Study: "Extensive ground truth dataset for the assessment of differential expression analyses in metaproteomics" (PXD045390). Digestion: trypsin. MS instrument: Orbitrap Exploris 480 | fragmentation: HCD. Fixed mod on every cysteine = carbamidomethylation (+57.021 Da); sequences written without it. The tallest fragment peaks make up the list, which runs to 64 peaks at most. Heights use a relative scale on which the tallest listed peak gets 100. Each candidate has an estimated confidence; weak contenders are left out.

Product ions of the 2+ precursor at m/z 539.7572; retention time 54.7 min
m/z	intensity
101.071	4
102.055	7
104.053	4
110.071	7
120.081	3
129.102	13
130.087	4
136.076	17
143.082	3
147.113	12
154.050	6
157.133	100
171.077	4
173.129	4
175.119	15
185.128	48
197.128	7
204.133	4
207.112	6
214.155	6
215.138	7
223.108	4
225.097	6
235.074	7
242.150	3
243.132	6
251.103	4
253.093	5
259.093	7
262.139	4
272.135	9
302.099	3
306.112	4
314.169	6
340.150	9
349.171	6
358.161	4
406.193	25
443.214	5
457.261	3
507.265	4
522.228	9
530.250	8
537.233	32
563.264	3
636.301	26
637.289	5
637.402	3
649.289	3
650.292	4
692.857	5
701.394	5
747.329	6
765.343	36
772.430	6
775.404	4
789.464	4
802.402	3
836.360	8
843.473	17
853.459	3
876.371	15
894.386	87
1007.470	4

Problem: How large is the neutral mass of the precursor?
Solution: 1077.500 Da, where the mass equals 2 times (m/z − 1.00728).

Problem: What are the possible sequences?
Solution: ALEEVMGSDK - 99%

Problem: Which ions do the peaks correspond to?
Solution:
Imm-E 102.055
Imm-M 104.053
y1-H2O 129.102
y1-NH3 130.087
y1 147.113
a2 157.133
b2 185.128
int LE-CO 215.138
int LE 243.132
int EE 259.093
y2 262.139
b3 314.169
int EEV-H2O 340.150
y3 349.171
int EEV 358.161
y4 406.193
b4 443.214
y5 537.233
y6 636.301
y7-H2O 747.329
y7 765.343
y8-H2O 876.371
y8 894.386
y9 1007.470

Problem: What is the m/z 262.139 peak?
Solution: For m/z 262.139, the assignment is y2: the last 2 residues (DK), charge 1+.

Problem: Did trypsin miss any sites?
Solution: Missed cleavages: none.

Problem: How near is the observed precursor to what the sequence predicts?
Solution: Error in ppm: -1.3 (calculated m/z 539.7579).

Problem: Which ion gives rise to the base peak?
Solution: The ion a2 gives the peak at m/z 157.133; it corresponds to the first 2 residues (AL), charge 1+, minus CO.